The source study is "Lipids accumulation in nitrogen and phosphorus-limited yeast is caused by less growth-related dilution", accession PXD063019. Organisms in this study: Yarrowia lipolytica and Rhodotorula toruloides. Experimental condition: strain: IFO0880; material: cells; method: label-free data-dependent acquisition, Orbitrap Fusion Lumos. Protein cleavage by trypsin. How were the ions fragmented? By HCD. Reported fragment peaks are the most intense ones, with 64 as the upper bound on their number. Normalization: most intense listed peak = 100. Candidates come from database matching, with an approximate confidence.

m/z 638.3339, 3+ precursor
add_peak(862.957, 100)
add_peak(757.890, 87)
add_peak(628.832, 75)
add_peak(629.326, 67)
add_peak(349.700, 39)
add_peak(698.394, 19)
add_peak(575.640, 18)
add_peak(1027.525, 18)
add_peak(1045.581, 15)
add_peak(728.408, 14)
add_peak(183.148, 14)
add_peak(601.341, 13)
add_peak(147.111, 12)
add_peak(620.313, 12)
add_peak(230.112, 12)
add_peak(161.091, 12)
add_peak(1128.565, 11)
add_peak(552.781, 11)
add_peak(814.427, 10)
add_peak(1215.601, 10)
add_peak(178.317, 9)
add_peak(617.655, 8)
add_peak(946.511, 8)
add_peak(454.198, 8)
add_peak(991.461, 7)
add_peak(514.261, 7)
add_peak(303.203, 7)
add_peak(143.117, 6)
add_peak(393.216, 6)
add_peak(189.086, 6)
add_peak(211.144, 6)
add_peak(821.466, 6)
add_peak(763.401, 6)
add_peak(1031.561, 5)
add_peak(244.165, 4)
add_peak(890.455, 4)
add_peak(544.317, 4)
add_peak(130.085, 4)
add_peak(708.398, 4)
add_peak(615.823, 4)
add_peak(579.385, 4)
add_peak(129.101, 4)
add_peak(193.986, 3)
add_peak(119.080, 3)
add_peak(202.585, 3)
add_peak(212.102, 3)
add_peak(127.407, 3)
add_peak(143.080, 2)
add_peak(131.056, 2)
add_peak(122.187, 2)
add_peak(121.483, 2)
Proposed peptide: TSPIPRPYSESPGGAALGR (confidence 45%); or TSPLPRPYSESPGGAALGR (confidence 45%)
The I/L forms fit the peaks equally well.
Precursor neutral mass: 1911.980 Da
Explained peaks (first sequence): {"y6": 544.317, "y7": 601.341, "y8": 698.394, "y8++": 349.700, "y9++": 393.216, "y15++": 757.890, "y16++": 814.427, "y17++": 862.957, "y17+++": 575.640, "b2": 189.086, "b10": 1128.565, "b11": 1215.601, "a2": 161.091, "int AA": 143.080, "int PI-CO": 183.148, "int PI": 211.144, "int PGG": 212.102}